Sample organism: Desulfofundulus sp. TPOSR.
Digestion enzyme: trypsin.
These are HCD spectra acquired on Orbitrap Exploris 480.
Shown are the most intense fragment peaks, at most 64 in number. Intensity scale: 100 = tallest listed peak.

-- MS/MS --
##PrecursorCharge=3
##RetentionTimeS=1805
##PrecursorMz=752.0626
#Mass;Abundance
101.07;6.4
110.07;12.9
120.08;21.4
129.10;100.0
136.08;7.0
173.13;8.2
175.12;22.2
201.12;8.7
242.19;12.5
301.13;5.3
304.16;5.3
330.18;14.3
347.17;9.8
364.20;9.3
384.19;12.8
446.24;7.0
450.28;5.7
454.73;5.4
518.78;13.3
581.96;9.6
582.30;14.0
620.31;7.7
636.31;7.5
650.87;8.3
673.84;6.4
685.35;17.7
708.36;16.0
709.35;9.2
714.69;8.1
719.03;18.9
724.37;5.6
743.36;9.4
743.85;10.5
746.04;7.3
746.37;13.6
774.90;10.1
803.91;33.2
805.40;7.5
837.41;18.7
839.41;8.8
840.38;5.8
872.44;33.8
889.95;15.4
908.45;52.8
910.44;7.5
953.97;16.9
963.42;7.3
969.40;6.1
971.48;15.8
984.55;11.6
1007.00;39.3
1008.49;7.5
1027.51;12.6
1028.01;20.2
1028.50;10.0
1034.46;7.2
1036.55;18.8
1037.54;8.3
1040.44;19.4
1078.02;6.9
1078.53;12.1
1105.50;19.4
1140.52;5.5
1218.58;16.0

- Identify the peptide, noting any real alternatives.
  LKAYTETTPVNFISWGDRR
Estimated probability: 0.99

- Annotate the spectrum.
  120.08 -> immonium F, 136.08 -> immonium Y, 175.12 -> y1, 242.19 -> b2, 446.24 -> y3, 518.78 -> y8^2+, 673.84 -> y11^2+, 724.37 -> y12^2+, 746.37 -> p-17^3+, 774.90 -> y13^2+, 839.41 -> y14^2+, 872.44 -> y7-17, 889.95 -> y15^2+, 953.97 -> b17-17^2+, 971.48 -> y16^2+, 1007.00 -> y17^2+, 1036.55 -> y8

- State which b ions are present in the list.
  b2.

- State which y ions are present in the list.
  y1, y3, y8, y11, y12, y13, y14, y15, y16 and y17.

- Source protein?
  Indolepyruvate oxidoreductase subunit IorA (SAMN02745219_02830, A0A1M6KAT7, Desulfofundulus thermosubterraneus), residues 210 to 228.

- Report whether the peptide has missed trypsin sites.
  The chain stayed uncut after K2 and R18, which makes 2.